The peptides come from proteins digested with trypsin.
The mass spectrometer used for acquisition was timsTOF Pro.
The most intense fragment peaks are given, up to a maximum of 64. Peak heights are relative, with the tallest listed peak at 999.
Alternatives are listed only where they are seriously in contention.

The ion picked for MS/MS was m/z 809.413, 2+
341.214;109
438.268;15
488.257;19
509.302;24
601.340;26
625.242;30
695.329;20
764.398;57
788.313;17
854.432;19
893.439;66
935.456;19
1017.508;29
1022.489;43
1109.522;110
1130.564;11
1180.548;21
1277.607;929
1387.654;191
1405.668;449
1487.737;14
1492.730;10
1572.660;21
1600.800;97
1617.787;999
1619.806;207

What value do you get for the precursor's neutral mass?
First m/z − 1.00728, then × 2: 1616.811 Da.

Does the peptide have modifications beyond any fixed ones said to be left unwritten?
None to report.

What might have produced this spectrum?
{"IVQPASEEYLQNAR": "secure"}

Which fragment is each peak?
341.214 (b3), 438.268 (b4), 488.257 (y4), 509.302 (b5), 601.340 (y5), 764.398 (y6), 854.432 (b8), 893.439 (y7), 1017.508 (b9), 1022.489 (y8), 1109.522 (y9), 1130.564 (b10), 1180.548 (y10), 1277.607 (y11), 1387.654 (y12-H2O), 1405.668 (y12), 1487.737 (y13-NH3)